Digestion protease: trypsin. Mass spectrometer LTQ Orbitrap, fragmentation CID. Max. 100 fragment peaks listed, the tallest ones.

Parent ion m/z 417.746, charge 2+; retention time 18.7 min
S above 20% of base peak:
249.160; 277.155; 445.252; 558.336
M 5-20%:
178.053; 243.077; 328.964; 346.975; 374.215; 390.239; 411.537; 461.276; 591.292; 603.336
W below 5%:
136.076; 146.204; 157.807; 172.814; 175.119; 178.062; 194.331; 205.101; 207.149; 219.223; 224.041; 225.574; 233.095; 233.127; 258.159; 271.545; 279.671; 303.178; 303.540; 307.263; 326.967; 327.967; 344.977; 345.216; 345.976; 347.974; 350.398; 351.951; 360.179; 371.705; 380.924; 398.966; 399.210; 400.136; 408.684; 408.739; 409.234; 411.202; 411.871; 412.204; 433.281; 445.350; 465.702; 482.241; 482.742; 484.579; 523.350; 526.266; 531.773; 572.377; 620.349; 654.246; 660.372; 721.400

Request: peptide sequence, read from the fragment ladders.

Given a precursor m/z of 417.746 and a charge of 2+, the neutral mass equals 833.477 Da.

y series, read from the C-terminus, beginning at water plus a proton (19.018):
y1 175.119: +156.101 = R
y2 303.178: +128.059 = Q
y3 374.215: +71.037 = A
y4 445.252: +71.037 = A
y5 558.336: +113.084 = L/I
y6 721.400: +163.064 = Y
Mass difference, last y ion to MH+: 113.08 = L/I

b ions in order from the N-terminus, measured from a proton (1.007):
b2 277.155: +276.148 = a gap consistent with L/I + Y
b3 390.239: +113.084 = L/I
b4 461.276: +71.037 = A
b6 660.372: +199.096 = a gap consistent with A + Q
Gap from the last b ion to MH+ - H2O: 156.10 = R

The spectrum matches LYLAAQR, whose calculated mass is 833.476 Da. Caveat: nothing in these steps tells L from I.

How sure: 99%
Fragment annotation: 558.336 y5, 277.155 b2, 249.160 a2, 445.252 y4, 390.239 b3, 374.215 y3, 461.276 b4, 303.178 y2, 721.400 y6, 136.076 imm Y, 660.372 b6, 408.739 precursor-H2O++, 433.281 a4, 409.234 precursor-NH3++, 279.671 y5++, 175.119 y1